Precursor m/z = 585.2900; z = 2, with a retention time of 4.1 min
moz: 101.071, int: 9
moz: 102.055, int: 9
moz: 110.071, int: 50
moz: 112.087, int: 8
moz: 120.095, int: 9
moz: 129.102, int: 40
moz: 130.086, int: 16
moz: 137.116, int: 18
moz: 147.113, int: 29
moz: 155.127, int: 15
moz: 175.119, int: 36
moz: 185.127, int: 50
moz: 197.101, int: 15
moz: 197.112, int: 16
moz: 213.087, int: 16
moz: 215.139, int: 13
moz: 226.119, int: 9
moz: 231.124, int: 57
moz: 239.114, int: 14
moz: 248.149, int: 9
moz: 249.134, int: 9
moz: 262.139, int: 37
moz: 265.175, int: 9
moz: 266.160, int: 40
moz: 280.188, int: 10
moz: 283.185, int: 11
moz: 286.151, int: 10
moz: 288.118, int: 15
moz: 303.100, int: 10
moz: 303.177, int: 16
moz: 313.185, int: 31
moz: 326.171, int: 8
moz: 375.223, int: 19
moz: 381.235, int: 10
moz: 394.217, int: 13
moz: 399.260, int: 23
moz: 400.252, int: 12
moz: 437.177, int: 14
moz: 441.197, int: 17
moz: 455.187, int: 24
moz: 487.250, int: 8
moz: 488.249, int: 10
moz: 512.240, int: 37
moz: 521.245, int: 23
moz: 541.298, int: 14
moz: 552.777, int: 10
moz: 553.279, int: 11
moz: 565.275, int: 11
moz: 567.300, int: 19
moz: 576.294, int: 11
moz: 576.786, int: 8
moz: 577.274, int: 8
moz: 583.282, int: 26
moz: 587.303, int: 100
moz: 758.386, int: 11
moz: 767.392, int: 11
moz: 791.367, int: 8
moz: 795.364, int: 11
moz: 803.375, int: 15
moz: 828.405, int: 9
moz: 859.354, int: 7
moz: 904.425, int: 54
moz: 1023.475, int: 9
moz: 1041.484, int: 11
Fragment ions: 147.113 (y1+), 262.139 (y2+), 375.223 (y3+), 587.303 (y5+), 803.375 (y7+), 904.425 (y8+), 1041.484 (y9+), 521.245 (y9++), 266.160 (b2+), 583.282 (b5+), 795.364 (b7+), 1023.475 (b9+), 512.240 (b9++), 129.102 (y1-H2O+), 130.086 (y1-NH3+), 248.149 (b2-H2O+), 249.134 (b2-NH3+), 565.275 (b5-H2O+), 576.786 (prec-NH3++), 213.087 (internal DP), 239.114 (internal HT), 326.171 (internal PDI), 441.197 (internal DPDI), 455.187 (internal HTTD), 110.071 (immonium H)
Ranking:
#1 KHTTDPDIDK, confident
PTMs: none
Chemical formula: C49H80N14O19
Monoisotopic mass: 1168.5724 Da
Error: -6.0 ppm
Protein: Serine/threonine-protein kinase RIO1 (RIOK1, Q9BRS2)
Measured neutral mass: 1168.565 Da
Order taken from the database: T4-D5, P6-D7

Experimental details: Organism: Homo sapiens. Experimental condition: strain: HEK293; material: cells; extract: total proteome; method: SILAC labelling; fraction: 05. Digestion enzyme: trypsin. Acquired with HCD fragmentation.